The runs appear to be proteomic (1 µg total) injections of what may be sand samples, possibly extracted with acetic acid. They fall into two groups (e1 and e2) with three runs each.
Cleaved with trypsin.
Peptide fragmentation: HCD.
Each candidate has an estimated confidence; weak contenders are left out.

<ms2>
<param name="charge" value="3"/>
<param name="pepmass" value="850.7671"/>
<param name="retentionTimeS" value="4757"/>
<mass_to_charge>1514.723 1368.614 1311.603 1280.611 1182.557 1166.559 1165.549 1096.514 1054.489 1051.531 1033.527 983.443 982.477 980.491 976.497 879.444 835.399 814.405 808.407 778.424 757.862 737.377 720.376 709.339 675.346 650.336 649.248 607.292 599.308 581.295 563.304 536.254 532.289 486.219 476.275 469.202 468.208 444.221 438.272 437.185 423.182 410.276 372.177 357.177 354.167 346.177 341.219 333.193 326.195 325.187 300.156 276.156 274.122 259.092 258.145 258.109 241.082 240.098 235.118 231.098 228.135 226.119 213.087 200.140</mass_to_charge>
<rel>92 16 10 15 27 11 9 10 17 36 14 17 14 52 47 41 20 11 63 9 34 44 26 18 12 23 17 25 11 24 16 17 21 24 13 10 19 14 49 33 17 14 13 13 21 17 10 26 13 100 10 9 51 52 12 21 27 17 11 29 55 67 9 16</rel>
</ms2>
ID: EEINLPQVIPHNMQEFVAQWK
P(correct): 0.99
Runners-up: none
Chemical formula: C116H176N30O33S
Monoisotopic mass: 2549.2737 Da
Bonds covered: 12 of 20
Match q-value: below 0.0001
Measured neutral mass: 2549.279 Da
Order taken from the database: P6-V8, M13-E15, F16-V17, A18-Q19, W20-K21
Fragment ions: 231.098 (a2) | 241.082 (b2-H2O) | 259.092 (b2) | 325.187 (internal NLP) | 333.193 (y2) | 341.219 (internal INL) | 354.167 (b3-H2O) | 357.177 (internal EIN) | 372.177 (b3) | 438.272 (internal INLP) | 444.221 (y3-NH3) | 468.208 (b4-H2O) | 486.219 (b4) | 532.289 (y4) | 581.295 (b5-H2O) | 599.308 (b5) | 709.339 (y11++) | 757.862 (y12++) | 778.424 (y6) | 814.405 (y13++) | 976.497 (y16++) | 1166.559 (y9) | 1280.611 (y10) | 1514.723 (y12)
Probably co-isolated: LC[Carbamidomethyl]YVALDFEQEMATAASSSSLEK (3+, m/z 850.73): 274.122 (b2) | 276.156 (y2) | 437.185 (b3) | 476.275 (y4) | 536.254 (b4) | 563.304 (y5) | 607.292 (b5) | 650.336 (y6) | 720.376 (b6) | 808.407 (y8) | 835.399 (b7) | 879.444 (y9) | 980.491 (y10) | 982.477 (b8) | 1051.531 (y11) | 1311.603 (y13) | 1368.614 (b11)